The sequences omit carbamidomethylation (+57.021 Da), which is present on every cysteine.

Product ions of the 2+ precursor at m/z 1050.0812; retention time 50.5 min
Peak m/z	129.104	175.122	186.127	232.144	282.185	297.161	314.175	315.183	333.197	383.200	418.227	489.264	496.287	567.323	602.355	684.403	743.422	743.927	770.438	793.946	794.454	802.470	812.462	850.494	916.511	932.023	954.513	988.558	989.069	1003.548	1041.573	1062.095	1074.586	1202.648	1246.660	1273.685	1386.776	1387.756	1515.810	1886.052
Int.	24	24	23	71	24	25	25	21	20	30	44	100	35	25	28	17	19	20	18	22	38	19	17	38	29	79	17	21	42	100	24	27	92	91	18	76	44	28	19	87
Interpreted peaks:
mz,ion
175.122,y1
232.144,y2
418.227,y3
489.264,y4
602.355,y5
802.470,y7
916.511,y8
1003.548,y9
1074.586,y10
1202.648,y11
1273.685,y12
1386.776,y13
1515.810,y14
1886.052,y18
954.513,b19-NH3 2+
1041.573,precursor-NH3 2+
314.175,internal-IAE
Possible peptides: {"GRVSIAELAQASNSLIAWGR": 0.99}
Molecular formula: C91H151N29O28 | Bond coverage: 14 of 19 | Source protein: DDRGK domain-containing protein 1 (DDRGK1, Q96HY6) | Position in protein: 287-306 | Species: Homo sapiens

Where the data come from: The sample originates from Homo sapiens. Cleaved with trypsin. Fragmentation | HCD.